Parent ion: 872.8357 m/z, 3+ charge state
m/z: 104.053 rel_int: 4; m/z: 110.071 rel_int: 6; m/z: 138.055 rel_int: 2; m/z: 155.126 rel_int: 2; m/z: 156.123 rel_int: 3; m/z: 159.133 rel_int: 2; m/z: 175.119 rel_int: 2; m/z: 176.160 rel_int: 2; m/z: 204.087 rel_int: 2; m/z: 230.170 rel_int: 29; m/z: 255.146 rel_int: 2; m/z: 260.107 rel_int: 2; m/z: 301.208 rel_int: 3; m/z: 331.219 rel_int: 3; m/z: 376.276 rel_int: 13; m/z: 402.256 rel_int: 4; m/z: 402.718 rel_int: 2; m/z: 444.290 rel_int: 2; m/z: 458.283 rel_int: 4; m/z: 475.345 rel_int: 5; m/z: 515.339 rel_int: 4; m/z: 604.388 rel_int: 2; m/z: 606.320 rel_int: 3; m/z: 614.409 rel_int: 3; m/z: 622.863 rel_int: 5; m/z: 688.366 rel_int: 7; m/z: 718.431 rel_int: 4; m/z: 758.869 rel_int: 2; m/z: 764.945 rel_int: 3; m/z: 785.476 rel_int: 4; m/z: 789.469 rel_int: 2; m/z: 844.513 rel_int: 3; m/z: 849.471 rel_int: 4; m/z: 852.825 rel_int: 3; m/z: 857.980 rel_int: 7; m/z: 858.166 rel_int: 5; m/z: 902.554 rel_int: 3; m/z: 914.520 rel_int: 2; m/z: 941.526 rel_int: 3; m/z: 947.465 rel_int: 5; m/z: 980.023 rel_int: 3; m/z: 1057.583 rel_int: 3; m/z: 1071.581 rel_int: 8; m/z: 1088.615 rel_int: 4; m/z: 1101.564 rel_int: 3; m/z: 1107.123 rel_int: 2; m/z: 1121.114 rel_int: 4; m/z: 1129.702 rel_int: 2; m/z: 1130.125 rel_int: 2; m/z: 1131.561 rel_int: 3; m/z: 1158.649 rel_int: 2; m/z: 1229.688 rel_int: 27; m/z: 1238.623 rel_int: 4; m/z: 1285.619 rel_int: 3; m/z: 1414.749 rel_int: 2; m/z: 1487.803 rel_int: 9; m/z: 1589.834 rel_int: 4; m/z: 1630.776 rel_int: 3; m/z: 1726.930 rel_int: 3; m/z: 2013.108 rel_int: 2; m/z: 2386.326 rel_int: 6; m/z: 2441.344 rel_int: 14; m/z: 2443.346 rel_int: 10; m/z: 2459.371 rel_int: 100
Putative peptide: (tmt)-AK(tmt)QTLENERGELANEVK(tmt)
Est. probability: 0.99
Molecular formula: C104[13C]12H197N28[15N]3O36; Monoisotopic mass: 2615.4851 Da; Mass error: +0.1 ppm; Explained intensity: 31%; Bonds covered: 12 of 16; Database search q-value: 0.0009; Source protein: Myosin-9 (MYH9, P35579); Taxon: Homo sapiens; Neutral mass: 2615.485 Da
Assigned peaks:
m/z: 104.053 rel_int: 4 annotation: n/a; m/z: 110.071 rel_int: 6 annotation: n/a; m/z: 138.055 rel_int: 2 annotation: n/a; m/z: 155.126 rel_int: 2 annotation: n/a; m/z: 156.123 rel_int: 3 annotation: n/a; m/z: 159.133 rel_int: 2 annotation: n/a; m/z: 175.119 rel_int: 2 annotation: n/a; m/z: 176.160 rel_int: 2 annotation: n/a; m/z: 204.087 rel_int: 2 annotation: n/a; m/z: 230.170 rel_int: 29 annotation: intact tag; m/z: 255.146 rel_int: 2 annotation: n/a; m/z: 260.107 rel_int: 2 annotation: n/a; m/z: 301.208 rel_int: 3 annotation: b1; m/z: 331.219 rel_int: 3 annotation: n/a; m/z: 376.276 rel_int: 13 annotation: y1; m/z: 402.256 rel_int: 4 annotation: n/a; m/z: 402.718 rel_int: 2 annotation: n/a; m/z: 444.290 rel_int: 2 annotation: b4++; m/z: 458.283 rel_int: 4 annotation: n/a; m/z: 475.345 rel_int: 5 annotation: y2; m/z: 515.339 rel_int: 4 annotation: n/a; m/z: 604.388 rel_int: 2 annotation: y3; m/z: 606.320 rel_int: 3 annotation: n/a; m/z: 614.409 rel_int: 3 annotation: n/a; m/z: 622.863 rel_int: 5 annotation: y9++; m/z: 688.366 rel_int: 7 annotation: n/a; m/z: 718.431 rel_int: 4 annotation: y4; m/z: 758.869 rel_int: 2 annotation: n/a; m/z: 764.945 rel_int: 3 annotation: b9++; m/z: 785.476 rel_int: 4 annotation: n/a; m/z: 789.469 rel_int: 2 annotation: y5; m/z: 844.513 rel_int: 3 annotation: n/a; m/z: 849.471 rel_int: 4 annotation: b11-NH3++; m/z: 852.825 rel_int: 3 annotation: n/a; m/z: 857.980 rel_int: 7 annotation: b11++; m/z: 858.166 rel_int: 5 annotation: n/a; m/z: 902.554 rel_int: 3 annotation: y6; m/z: 914.520 rel_int: 2 annotation: b12++; m/z: 941.526 rel_int: 3 annotation: b13-NH3++; m/z: 947.465 rel_int: 5 annotation: n/a; m/z: 980.023 rel_int: 3 annotation: y15++; m/z: 1057.583 rel_int: 3 annotation: n/a; m/z: 1071.581 rel_int: 8 annotation: b15++; m/z: 1088.615 rel_int: 4 annotation: y8; m/z: 1101.564 rel_int: 3 annotation: n/a; m/z: 1107.123 rel_int: 2 annotation: n/a; m/z: 1121.114 rel_int: 4 annotation: b16++; m/z: 1129.702 rel_int: 2 annotation: b6; m/z: 1130.125 rel_int: 2 annotation: n/a; m/z: 1131.561 rel_int: 3 annotation: n/a; m/z: 1158.649 rel_int: 2 annotation: y16++; m/z: 1229.688 rel_int: 27 annotation: n/a; m/z: 1238.623 rel_int: 4 annotation: n/a; m/z: 1285.619 rel_int: 3 annotation: n/a; m/z: 1414.749 rel_int: 2 annotation: n/a; m/z: 1487.803 rel_int: 9 annotation: y11; m/z: 1589.834 rel_int: 4 annotation: n/a; m/z: 1630.776 rel_int: 3 annotation: n/a; m/z: 1726.930 rel_int: 3 annotation: n/a; m/z: 2013.108 rel_int: 2 annotation: b14; m/z: 2386.326 rel_int: 6 annotation: n/a; m/z: 2441.344 rel_int: 14 annotation: n/a; m/z: 2443.346 rel_int: 10 annotation: n/a; m/z: 2459.371 rel_int: 100 annotation: n/a

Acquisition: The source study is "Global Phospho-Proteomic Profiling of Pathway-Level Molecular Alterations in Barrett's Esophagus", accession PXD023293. The sample material stems from Homo sapiens. Conditions of this sample: material: esophageal biopsy; multiplexed: Barrett's esophagus, paired adjacent normal and non-Barrett's control biopsies. For digestion, trypsin was used. For these measurements the instrument was Q Exactive HF-X. Charge deconvolution was applied to those fragments whose charge was readable.